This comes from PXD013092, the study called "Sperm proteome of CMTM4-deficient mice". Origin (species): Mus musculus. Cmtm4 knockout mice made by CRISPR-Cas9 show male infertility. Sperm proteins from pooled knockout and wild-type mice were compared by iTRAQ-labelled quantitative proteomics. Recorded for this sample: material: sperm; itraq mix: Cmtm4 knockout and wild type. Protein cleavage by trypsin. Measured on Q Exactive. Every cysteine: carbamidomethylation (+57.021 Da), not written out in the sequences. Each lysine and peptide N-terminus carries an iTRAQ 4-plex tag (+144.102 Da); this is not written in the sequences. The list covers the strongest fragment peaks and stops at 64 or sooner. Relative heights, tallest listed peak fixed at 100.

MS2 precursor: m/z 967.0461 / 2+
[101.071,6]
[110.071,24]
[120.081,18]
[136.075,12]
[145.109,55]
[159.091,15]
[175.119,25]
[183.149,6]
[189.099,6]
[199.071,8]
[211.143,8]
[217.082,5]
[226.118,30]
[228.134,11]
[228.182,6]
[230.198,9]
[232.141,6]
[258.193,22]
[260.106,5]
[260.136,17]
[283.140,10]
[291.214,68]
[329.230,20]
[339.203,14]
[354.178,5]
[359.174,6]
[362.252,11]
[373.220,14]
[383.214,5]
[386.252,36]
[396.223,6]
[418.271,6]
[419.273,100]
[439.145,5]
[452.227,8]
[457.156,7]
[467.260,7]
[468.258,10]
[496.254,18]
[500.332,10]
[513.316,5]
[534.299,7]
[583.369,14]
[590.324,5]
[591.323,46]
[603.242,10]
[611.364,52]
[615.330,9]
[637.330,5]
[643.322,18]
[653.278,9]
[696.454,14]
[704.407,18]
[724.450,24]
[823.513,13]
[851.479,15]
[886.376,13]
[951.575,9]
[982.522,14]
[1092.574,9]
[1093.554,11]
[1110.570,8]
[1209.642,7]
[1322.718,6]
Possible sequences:
#1 LAGPQLVQMFIGDGAK, probability 99%
Mods: only the fixed ones
Monoisotopic mass: 1932.0746 Da
Precursor mass error: +1.6 ppm
Intensity explained: 70%
Bond coverage: 14 of 15
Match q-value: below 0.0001
Protein match: 26S proteasome regulatory subunit 6A (Psmc3, O88685)
Position in protein: 254-269
Measured neutral mass: 1932.078 Da
Assigned peaks: 101.071 imm. Q, 120.081 imm. F, 145.109 whole tag, 226.118 internal PQ, 228.134 internal VQ, 230.198 a(1), 258.193 b(1), 260.106 internal QM, 283.140 internal GPQ, 291.214 y(1), 329.230 b(2), 339.203 internal PQL, 354.178 internal AGPQ, 359.174 internal VQM, 362.252 y(2), 386.252 b(3), 396.223 internal GPQL, 419.273 y(3), 534.299 y(4), 583.369 a(5), 591.323 y(5), 611.364 b(5), 696.454 a(6), 704.407 y(6), 724.450 b(6), 823.513 b(7), 851.479 y(7), 951.575 b(8), 982.522 y(8), 1092.574 y(9)-H2O, 1093.554 y(9)-NH3, 1110.570 y(9), 1209.642 y(10), 1322.718 y(11)